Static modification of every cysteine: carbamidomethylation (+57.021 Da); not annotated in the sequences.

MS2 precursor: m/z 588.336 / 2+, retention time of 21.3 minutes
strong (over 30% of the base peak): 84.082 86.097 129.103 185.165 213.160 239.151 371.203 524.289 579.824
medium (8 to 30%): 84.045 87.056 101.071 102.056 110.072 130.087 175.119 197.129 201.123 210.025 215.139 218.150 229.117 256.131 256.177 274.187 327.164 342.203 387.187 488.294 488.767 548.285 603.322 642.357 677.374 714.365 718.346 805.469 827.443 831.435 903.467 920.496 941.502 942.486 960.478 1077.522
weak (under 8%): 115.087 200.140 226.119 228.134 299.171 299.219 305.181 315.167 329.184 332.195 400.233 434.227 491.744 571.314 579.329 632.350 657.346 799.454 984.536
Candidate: VRDFRGLNAK
Match probability: 0.90
Elemental formula: C51H86N18O14 | Monoisotopic mass: 1174.6571 Da | Backbone bonds with an ion: 4 of 9 | Measured neutral mass: 1174.657 Da | Order taken from the database: V1-R2, F4-L7, A9-K10
Interpreted peaks: 84.082 imm(K-NH3) | 86.097 imm(L/I) | 87.056 imm(N) | 129.103 y1-H2O | 130.087 y1-NH3 | 200.140 y2-H2O | 201.123 y2-NH3 | 218.150 y2 | 239.151 b2-NH3 | 256.177 b2 | 299.171 int LNA | 315.167 y3-NH3 | 332.195 y3 | 371.203 b3 | 579.329 parent-H2O++ | 579.824 parent-NH3++ | 657.346 b5-NH3 | 714.365 b6-NH3 | 805.469 y7 | 903.467 y8-NH3 | 920.496 y8 | 941.502 b8-NH3

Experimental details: The digest was prepared with trypsin. Fragmentation by HCD; spectra measured on Q Exactive HF.